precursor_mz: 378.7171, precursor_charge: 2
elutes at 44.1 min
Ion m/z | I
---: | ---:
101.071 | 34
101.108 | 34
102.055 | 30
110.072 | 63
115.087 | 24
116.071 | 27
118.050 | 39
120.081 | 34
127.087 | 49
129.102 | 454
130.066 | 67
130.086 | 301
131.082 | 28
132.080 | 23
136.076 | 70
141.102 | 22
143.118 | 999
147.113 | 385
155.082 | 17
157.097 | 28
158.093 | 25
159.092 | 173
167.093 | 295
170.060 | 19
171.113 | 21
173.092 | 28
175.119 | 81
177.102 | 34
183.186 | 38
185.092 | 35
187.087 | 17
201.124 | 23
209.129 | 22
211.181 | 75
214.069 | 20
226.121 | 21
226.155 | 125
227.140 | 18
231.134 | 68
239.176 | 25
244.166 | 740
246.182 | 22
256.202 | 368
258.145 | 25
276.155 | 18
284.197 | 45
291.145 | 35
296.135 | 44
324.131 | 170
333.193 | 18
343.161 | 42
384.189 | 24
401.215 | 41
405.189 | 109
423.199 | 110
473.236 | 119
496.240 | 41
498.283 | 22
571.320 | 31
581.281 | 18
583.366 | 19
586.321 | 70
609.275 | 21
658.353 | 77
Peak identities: 147.113 = y1 +K; 244.166 = y2 +P; 473.236 = y5 +GGD; 586.321 = y6 +I; 171.113 = b1 +[Carbamidomethyl]-I; 284.197 = b2 +I; 129.102 = y1-H2O; 130.086 = y1-NH3; 226.155 = y2-H2O; 227.140 = y2-NH3; 143.118 = a1; 256.202 = a2; 343.161 = int. IGGD; 101.108 = imm. K
Interpretation: [Carbamidomethyl]-IIGGDPK [fairly confident]
PTMs: carbamidomethylation on the N-terminus
Elemental formula: C33H57N9O11
Backbone bonds with an ion: 4 of 6
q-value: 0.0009
Protein match: WD repeat-containing protein 1 (WDR1, O75083)
Protein positions: 22-28
Protein's organism: Homo sapiens
Observed mass: 755.420 Da

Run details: The sample material stems from Homo sapiens. Cleavage enzyme: trypsin. Mass spectrometer Q Exactive, fragmentation HCD.